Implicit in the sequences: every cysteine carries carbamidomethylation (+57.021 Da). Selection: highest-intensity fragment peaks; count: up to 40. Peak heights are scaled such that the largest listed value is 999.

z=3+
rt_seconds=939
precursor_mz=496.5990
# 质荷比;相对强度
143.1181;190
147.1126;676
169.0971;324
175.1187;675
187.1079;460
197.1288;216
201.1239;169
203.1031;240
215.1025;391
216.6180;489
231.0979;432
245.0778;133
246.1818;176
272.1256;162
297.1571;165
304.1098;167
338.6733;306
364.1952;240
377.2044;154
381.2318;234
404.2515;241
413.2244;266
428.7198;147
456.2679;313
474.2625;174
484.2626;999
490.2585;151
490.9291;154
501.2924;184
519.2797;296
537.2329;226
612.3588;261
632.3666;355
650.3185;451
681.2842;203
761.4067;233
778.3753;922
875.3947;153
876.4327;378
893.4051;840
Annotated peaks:
147.1126 → y1
246.1818 → y2
364.1952 → b7++
404.2515 → y4
413.2244 → b4
428.7198 → b8++
456.2679 → a5
484.2626 → b5
490.9291 → precursor-NH3+++
519.2797 → y5
612.3588 → b6
632.3666 → y6
761.4067 → y7
876.4327 → y8
Putative peptide: ARNAAKDEIDSAVK - 99%
Formula: C61H106N20O23 | Error: +0.8 ppm | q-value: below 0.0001 | Observed mass: 1486.775 Da | Order taken from the database: A1-A4, S11-A12

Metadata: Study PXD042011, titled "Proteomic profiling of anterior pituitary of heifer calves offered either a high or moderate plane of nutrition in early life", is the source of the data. Sample source (organism): Bos taurus. The sample: material: anterior pituitary; time: 21 weeks of age. Proteins were digested with trypsin. Acquired on Q Exactive HF with HCD.